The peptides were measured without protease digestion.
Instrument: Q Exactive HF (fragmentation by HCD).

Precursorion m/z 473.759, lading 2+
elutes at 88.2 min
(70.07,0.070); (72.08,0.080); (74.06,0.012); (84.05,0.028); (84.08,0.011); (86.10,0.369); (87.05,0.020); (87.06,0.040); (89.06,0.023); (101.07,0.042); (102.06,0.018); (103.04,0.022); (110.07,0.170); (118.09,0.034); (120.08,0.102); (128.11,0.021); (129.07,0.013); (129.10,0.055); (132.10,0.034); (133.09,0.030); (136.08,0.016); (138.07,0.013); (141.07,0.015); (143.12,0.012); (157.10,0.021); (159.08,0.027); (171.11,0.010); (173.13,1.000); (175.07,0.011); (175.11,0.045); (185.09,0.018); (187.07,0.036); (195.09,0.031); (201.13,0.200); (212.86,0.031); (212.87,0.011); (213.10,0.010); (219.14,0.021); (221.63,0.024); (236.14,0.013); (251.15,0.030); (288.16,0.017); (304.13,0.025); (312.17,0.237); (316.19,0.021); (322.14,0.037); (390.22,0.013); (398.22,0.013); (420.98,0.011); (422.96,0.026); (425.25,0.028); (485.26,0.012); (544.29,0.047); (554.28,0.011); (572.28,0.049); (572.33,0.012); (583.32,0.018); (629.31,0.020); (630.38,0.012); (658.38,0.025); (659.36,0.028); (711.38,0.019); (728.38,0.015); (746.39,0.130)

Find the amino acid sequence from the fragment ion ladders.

With a charge of 2+, the precursor at m/z 473.759 amounts to 945.503 Da as a neutral molecule.

The y-ion series, read from the C-terminus, with a start of 19.018 (water plus a proton):
y1 118.09: +99.07 = V
y2 175.11: +57.02 = G
y3 312.17: +137.06 = H
y4 425.25: +113.08 = L/I
y5 572.33: +147.08 = F
y6 659.36: +87.03 = S
y7 746.39: +87.03 = S
Last y ion to whole peptide (MH+): 200.12 = a gap consistent with L/I + S, or T + V

b ions in order from the N-terminus, measured from a proton (1.007):
b2 201.13: +200.12 = a gap consistent with L/I + S, or T + V
b3 288.16: +87.03 = S

Sequence with mass gaps: [gap 200.12]SSFLHGV. Each L may be isoleucine.

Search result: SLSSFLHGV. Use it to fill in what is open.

SL accounts for the 200.12 gap (calc. 200.116).
Peptide mass: 945.492 Da (calculated).

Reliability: high
Assignments: imm V at 72.08; imm L/I at 86.10; imm H at 110.07; y1 at 118.09; imm F at 120.08; y2-H2O at 157.10; a2 at 173.13; internal SS at 175.07; y2 at 175.11; internal HG at 195.09; b2 at 201.13; internal LH at 251.15; b3 at 288.16; internal SSF-H2O at 304.13; y3 at 312.17; internal SSF at 322.14; internal FLH at 398.22; y4 at 425.25; internal SFLH at 485.26; y5 at 572.33; y6 at 659.36; y7-H2O at 728.38; y7 at 746.39